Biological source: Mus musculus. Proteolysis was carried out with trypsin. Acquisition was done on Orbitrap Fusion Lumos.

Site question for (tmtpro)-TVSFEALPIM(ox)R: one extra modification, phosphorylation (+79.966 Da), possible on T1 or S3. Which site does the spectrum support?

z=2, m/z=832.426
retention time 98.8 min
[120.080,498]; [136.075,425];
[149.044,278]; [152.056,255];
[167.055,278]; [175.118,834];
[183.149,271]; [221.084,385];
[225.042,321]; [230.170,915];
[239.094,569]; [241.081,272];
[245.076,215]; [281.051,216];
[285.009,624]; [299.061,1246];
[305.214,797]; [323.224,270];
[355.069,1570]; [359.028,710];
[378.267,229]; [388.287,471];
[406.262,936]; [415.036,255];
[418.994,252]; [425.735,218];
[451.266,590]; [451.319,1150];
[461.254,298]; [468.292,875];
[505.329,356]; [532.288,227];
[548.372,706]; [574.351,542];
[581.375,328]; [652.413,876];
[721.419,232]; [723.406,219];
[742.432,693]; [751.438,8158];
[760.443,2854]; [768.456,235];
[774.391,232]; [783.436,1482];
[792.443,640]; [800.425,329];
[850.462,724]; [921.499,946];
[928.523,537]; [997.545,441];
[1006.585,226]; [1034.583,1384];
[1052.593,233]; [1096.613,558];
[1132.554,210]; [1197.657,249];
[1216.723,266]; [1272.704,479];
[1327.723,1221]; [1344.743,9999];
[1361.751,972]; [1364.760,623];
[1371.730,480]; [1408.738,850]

The site is S3: (tmtpro)-TVS(ph)FEALPIM(ox)R. For b1 at 406.262 and b2 at 505.329, S3 gives a match and placement on T1 gives none.

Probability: 99%
Fragment assignments: 120.080 Imm-F, 175.118 y1, 305.214 tag ion, 378.267 a1, 406.262 b1, 468.292 y4-64, 505.329 b2, 532.288 y4, 574.351 b3-98, 581.375 y5-64, 652.413 y6-64, 721.419 b4-98, 783.436 p-98^2, 800.425 p-64^2, 850.462 b5-98, 921.499 b6-98, 928.523 y8-64, 1034.583 b7-98, 1132.554 b7